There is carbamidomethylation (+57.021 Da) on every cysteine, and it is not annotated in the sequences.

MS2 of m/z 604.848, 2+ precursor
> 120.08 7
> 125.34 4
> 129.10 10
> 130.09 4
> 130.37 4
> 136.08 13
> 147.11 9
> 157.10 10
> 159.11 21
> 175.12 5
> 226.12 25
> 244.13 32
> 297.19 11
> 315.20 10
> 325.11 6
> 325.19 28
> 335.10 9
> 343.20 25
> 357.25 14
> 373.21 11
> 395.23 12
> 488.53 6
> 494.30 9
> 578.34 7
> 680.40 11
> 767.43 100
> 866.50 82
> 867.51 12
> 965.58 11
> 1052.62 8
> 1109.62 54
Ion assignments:
147.11	y1
395.23	y3
494.30	y4
680.40	y6
767.43	y7
866.50	y8
1052.62	y10
1109.62	y11
157.10	b2
244.13	b3
343.20	b4
130.09	y1-NH3
226.12	b3-H2O
325.19	b4-H2O
129.10	a2
315.20	a4
373.21	internal SVVS
120.08	F immonium
Proposed sequence: VGSVVSSVVFTK, probability 0.99
Modified residues: none; Calculated mass: 1207.6812 Da; Bond coverage: 9 of 11; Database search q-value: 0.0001; Source protein: Protein-lysine N-methyltransferase LOC113508940 (LOC113508940, A0A7E5X5C5); Species: Trichoplusia ni; Residues the ladder does not order: S7-V8, F10-T11

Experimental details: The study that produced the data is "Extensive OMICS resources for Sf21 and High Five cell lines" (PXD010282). The study's record names Spodoptera frugiperda and Trichoplusia ni. Sample conditions: strain: High Five; material: cells; extract: tryptic peptides, high pH reversed-phase prefractionated; method: MaxQuant Andromeda peak list, HCD FTMS. Enzymatic digestion was performed using trypsin. Where isotope peaks gave a fragment's charge, it was converted to its singly charged m/z.